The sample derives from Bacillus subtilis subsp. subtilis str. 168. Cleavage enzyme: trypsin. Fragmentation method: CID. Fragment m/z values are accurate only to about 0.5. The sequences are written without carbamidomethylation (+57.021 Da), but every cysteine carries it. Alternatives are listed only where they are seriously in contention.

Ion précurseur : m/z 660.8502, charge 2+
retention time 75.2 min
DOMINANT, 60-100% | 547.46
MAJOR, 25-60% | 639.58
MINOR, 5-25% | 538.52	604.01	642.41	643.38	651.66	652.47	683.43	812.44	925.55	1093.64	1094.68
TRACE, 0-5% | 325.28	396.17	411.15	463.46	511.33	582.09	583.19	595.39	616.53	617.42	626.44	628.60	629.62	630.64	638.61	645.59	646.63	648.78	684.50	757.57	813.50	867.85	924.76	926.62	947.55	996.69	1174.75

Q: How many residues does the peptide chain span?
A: Length: 12 residues.

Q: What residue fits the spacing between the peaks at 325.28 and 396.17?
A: The distance between the peaks is 70.89, which fits the residue mass of alanine (A), 71.04.

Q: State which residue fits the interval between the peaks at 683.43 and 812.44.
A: A difference of 129.01 is observed; it matches glutamate (E), residue mass 129.04.

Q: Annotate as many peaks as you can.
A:
b3	325.28
b4	396.17
y4	511.33
y10²⁺	547.46
y11²⁺	604.01
y5	626.44
y6	683.43
y6 13C	684.50
y7	812.44
y7 13C	813.50
y8	925.55
y8 13C	926.62
b9	947.55
y9	996.69
y10	1093.64
y10 13C	1094.68
b11	1174.75

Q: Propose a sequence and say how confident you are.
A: (carb)-ALPAIEGDHNLK 85%

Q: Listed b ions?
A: b3, b4, b9 and b11.